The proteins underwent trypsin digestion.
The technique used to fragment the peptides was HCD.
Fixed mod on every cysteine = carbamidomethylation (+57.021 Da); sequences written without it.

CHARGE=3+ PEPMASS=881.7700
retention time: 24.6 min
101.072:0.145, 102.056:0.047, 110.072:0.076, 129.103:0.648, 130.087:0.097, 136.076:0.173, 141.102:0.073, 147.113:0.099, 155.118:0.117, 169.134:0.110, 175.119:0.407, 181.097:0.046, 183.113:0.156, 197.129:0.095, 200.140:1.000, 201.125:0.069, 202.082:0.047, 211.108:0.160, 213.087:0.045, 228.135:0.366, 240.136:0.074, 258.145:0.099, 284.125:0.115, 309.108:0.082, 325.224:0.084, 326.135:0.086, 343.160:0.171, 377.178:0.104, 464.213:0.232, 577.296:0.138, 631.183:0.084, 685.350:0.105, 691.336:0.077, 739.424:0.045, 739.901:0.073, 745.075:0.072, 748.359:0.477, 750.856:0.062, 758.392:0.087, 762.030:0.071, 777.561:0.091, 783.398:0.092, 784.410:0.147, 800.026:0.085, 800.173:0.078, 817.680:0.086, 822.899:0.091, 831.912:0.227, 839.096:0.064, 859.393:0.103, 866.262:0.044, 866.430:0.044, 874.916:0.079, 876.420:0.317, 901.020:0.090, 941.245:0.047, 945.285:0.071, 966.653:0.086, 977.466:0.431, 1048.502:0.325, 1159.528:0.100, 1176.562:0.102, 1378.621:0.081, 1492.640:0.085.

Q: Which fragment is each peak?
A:
| m/z | ion |
|---|---|
| 175.12 | y1+ |
| 377.18 | y3+ |
| 464.21 | y4+ |
| 577.30 | y5+ |
| 691.34 | y6+ |
| 748.36 | y7+ |
| 876.42 | y8+ |
| 977.47 | y9+ |
| 1048.50 | y10+ |
| 1176.56 | y11+ |
| 1378.62 | y13+ |
| 228.14 | b2+ |
| 343.16 | b3+ |
| 859.39 | y8-NH3+ |
| 1159.53 | y11-NH3+ |
| 211.11 | b2-NH3+ |
| 326.14 | b3-NH3+ |
| 200.14 | a2+ |
| 169.13 | int PV-CO |
| 183.11 | int IS-H2O |
| 197.13 | int PV |
| 201.13 | int IS |
| 202.08 | int NS |
| 213.09 | int DP |
| 240.14 | int KE-H2O |
| 258.15 | int KE |
| 325.22 | int PVK |
| 101.07 | Imm-Q |
| 102.06 | Imm-E |

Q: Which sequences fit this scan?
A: NIDPVKNKEINSDQATQGNISSDR
Assignment confidence: very high, 99%

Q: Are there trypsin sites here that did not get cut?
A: missed=2; after K6 and K8.

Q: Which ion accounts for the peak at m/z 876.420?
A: m/z 876.420, ion y8+, the last 8 residues (QGNISSDR), charge 1+.

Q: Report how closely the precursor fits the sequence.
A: Since the calculated m/z is 881.7705, the error works out to -0.5 ppm.

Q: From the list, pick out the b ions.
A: b2 and b3.